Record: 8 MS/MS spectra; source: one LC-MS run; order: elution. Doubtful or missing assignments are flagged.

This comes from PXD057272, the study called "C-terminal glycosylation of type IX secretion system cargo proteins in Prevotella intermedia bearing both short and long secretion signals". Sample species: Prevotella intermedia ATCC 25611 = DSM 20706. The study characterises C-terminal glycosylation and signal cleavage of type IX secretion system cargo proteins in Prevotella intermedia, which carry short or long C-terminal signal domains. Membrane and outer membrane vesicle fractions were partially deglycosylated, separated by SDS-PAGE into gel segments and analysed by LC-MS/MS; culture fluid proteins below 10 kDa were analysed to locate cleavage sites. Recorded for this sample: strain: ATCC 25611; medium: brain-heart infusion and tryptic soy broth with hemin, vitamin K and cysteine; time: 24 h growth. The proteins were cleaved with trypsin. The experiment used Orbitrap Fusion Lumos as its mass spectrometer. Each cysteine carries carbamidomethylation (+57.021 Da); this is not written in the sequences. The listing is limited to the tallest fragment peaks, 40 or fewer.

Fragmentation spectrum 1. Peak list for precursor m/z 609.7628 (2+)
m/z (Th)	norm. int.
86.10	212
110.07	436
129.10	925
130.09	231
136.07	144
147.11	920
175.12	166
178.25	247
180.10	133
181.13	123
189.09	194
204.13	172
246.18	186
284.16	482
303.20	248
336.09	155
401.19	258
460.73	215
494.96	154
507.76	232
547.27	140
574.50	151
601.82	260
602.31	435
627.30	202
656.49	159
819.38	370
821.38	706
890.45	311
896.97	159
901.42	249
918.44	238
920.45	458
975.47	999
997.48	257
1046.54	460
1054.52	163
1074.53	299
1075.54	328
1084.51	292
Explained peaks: nothing assigned
Interpretation: none found
Neutral mass: 1217.511 Da

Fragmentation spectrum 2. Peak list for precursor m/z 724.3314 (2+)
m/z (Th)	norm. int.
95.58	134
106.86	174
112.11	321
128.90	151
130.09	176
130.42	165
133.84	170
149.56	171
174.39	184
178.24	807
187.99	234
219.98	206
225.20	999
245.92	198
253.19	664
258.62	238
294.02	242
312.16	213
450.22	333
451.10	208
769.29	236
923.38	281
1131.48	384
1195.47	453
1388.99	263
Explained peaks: nothing assigned
Interpretation: no peptide assigned
Neutral mass: 1446.648 Da

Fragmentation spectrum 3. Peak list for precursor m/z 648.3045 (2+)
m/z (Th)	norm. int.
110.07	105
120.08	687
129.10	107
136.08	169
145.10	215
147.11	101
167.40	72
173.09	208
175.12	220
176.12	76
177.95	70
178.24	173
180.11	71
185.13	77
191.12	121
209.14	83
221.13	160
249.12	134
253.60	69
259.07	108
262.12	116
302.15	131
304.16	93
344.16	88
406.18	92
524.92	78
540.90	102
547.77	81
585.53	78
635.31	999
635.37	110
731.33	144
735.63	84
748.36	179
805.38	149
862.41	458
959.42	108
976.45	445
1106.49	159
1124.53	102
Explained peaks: nothing assigned
Interpretation: no reliable match
Neutral mass: 1294.594 Da

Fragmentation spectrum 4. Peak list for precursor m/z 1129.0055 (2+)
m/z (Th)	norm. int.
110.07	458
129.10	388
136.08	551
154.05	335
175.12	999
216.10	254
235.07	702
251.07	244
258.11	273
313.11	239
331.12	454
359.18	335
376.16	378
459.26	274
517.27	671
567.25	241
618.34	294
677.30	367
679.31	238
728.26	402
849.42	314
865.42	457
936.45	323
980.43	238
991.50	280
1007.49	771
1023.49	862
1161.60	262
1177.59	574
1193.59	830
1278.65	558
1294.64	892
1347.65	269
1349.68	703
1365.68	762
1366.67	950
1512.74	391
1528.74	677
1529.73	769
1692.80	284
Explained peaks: nothing assigned
Interpretation: no reliable match
Neutral mass: 2255.996 Da

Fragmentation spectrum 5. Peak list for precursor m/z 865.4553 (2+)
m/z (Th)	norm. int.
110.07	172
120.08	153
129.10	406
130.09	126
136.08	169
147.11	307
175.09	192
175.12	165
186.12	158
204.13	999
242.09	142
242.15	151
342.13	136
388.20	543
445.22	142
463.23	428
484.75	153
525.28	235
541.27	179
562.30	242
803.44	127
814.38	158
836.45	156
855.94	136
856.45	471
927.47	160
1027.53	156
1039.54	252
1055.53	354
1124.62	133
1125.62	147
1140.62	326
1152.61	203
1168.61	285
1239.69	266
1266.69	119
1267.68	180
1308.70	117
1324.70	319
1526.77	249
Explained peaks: nothing assigned
Interpretation: unknown
Neutral mass: 1728.896 Da

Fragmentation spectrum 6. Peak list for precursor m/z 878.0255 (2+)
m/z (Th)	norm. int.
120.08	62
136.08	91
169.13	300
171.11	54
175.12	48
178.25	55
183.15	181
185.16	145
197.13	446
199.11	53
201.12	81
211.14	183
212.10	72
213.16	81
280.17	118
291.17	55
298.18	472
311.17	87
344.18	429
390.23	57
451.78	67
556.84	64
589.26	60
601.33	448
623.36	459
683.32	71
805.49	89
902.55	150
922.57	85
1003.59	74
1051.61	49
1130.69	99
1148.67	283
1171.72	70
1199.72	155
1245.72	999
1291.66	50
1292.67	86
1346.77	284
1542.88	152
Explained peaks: nothing assigned
Interpretation: no confident match
Neutral mass: 1754.036 Da

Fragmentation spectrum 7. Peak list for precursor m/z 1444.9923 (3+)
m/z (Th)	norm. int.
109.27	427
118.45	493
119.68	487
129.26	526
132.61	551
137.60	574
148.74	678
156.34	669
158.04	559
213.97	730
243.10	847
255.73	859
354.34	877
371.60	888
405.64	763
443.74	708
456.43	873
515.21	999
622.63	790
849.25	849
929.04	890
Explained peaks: nothing assigned
Interpretation: unassigned
Neutral mass: 4331.955 Da

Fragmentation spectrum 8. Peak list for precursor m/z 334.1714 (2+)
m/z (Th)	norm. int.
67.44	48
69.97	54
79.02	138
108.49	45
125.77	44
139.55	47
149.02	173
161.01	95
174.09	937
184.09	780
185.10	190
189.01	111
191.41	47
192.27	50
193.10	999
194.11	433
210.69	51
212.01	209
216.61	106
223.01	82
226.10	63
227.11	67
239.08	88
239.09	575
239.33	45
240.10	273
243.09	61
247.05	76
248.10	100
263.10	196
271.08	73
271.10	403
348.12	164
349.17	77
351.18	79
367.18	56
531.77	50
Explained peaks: nothing assigned
Interpretation: no peptide assigned
Neutral mass: 666.328 Da